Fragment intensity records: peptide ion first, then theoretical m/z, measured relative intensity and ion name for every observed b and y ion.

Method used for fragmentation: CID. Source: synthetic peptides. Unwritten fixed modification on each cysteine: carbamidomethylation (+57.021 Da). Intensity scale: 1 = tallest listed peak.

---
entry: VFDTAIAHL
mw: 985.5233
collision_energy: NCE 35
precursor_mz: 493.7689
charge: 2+
masses: [247.144,269.161,340.198,362.171,428.222,444.235,453.282,463.219,524.319,534.256,625.367,647.340,718.377,740.394,855.436,887.462]
heights: [0.30,0.05,0.11,0.14,0.14,0.02,0.25,0.10,0.14,0.14,0.18,0.07,0.02,1.00,0.03,0.07]
ann: ["b2","y2","y3","b3","b8 2+","y8 2+","y4","b4","y5","b5","y6","b6","b7","y7","b8","y8"]

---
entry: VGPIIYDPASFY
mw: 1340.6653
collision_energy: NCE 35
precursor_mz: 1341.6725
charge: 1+
masses: [480.318,584.271,643.381,699.298,758.408,855.461,862.362,926.498,975.446,1013.530,1160.599,1185.583,1242.604]
heights: [0.07,0.25,0.10,0.16,0.72,0.02,0.10,0.23,0.08,0.25,1.00,0.28,0.03]
ann: ["b5","y5","b6","y6","b7","b8","y7","b9","y8","b10","b11","y10","y11"]

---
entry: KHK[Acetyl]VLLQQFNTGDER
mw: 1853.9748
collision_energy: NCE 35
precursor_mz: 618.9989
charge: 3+
masses: [266.161,304.162,324.713,346.154,381.255,419.188,436.267,445.285,476.210,483.717,509.314,535.335,547.747,577.258,582.848,604.289,639.870,648.419,660.831,690.393,691.301,710.365,718.904,761.503,776.418,795.418,838.369,840.939,863.947,889.562,966.428,1017.620,1094.486,1164.689]
heights: [0.03,0.51,0.02,0.02,0.15,0.42,0.27,0.52,0.24,0.10,0.61,0.16,0.08,0.27,1.00,0.17,0.38,0.20,0.10,0.32,0.66,0.08,0.04,0.28,0.79,0.14,0.61,0.09,0.06,0.17,0.35,0.07,0.05,0.01]
ann: ["b2","y2","b5 2+","y6 2+","b6 2+","y3","b3","b7 2+","y4","y8 2+","b8 2+","b4","y9 2+","y5","b9 2+","y10 2+","b10 2+","b5","y11 2+","b11 2+","y6","y12 2+","b12 2+","b6","b13 2+","y13 2+","y7","b14 2+","y14 2+","b7","y8","b8","y9","b9"]

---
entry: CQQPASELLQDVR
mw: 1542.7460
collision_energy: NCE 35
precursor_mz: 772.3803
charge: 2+
masses: [274.187,289.096,372.224,389.214,417.155,480.261,514.208,515.780,517.273,564.306,585.245,628.336,630.357,672.277,692.365,743.441,801.320,872.484,914.404,959.516,1027.488,1030.553,1127.605,1155.546,1255.664,1270.573,1369.642]
heights: [0.10,0.12,0.02,0.09,0.26,0.01,0.04,0.02,0.17,0.04,0.04,0.09,0.16,0.05,0.03,0.28,0.03,0.07,0.08,0.11,0.14,0.05,1.00,0.08,0.20,0.09,0.07]
ann: ["y2","b2","y6 2+","y3","b3","y8 2+","b4","y9 2+","y4","y10 2+","b5","y11 2+","y5","b6","y12 2+","y6","b7","y7","b8","y8","b9","y9","y10","b10","y11","b11","b12"]

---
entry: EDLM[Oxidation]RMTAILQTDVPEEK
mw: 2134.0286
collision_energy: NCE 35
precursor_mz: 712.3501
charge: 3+
masses: [245.077,276.155,301.163,358.161,405.198,409.201,473.230,482.715,502.251,529.772,539.257,586.314,595.799,601.319,659.828,661.297,672.356,716.346,767.866,792.338,817.394,865.926,889.445,893.386,930.448,945.452,964.423,994.969,1003.500,1058.536,1077.507,1171.620,1190.591]
heights: [0.02,0.09,0.02,0.02,0.02,0.03,0.09,0.12,0.81,0.21,0.35,0.16,0.36,0.21,0.42,0.03,0.05,0.02,0.21,0.02,1.00,0.02,0.07,0.03,0.10,0.44,0.13,0.14,0.01,0.10,0.26,0.02,0.09]
ann: ["b2","y2","y5 2+","b3","y3","y7 2+","y8 2+","b8 2+","y4","y9 2+","b9 2+","y10 2+","b10 2+","y5","b11 2+","b5","y12 2+","y6","b13 2+","b6","y7","b15 2+","y15 2+","b7","b16 2+","y8","b8","b17 2+","y17 2+","y9","b9","y10","b10"]

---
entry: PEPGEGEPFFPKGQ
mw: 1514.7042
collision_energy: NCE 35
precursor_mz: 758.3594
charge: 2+
masses: [227.103,429.246,510.219,576.314,645.312,685.325,696.284,820.435,940.405,1006.499,1087.473,1289.616]
heights: [0.02,0.15,0.02,0.04,1.00,0.01,0.09,0.19,0.02,0.05,0.10,0.11]
ann: ["b2","y4","b5","y5","y12 2+","b13 2+","b7","y7","b9","y9","b10","y12"]